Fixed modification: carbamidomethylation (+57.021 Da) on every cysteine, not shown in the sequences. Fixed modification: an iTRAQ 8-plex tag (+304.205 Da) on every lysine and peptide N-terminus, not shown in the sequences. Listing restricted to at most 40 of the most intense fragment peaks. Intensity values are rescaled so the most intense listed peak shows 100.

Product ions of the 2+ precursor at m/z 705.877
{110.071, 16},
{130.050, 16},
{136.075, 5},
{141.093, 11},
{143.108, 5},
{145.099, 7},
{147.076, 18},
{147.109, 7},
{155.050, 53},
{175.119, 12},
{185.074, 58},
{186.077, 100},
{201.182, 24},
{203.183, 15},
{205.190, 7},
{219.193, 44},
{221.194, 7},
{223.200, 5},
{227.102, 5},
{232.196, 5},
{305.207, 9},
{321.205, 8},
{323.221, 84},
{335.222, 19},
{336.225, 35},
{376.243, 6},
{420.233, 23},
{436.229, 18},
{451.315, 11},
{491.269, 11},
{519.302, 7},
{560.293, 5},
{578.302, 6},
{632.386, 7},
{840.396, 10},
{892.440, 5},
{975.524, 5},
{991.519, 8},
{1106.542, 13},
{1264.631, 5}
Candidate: DVLVEDFNR
Est. probability: 70%
Next best: something else (30%)
Explained peaks: 175.119 = y1, 436.229 = y3, 892.440 = y7, 991.519 = y8, 420.233 = b1, 519.302 = b2, 632.386 = b3, 975.524 = b6

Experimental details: The material is from Penaeus vannamei. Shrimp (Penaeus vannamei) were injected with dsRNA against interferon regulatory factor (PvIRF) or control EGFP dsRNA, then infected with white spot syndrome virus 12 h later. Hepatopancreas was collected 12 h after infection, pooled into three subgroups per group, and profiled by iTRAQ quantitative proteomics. Experimental condition: material: hepatopancreas; treatment: white spot syndrome virus infection; time: 12 h post infection. Peptides were produced with trypsin as the protease. Acquisition was done on Q Exactive HF.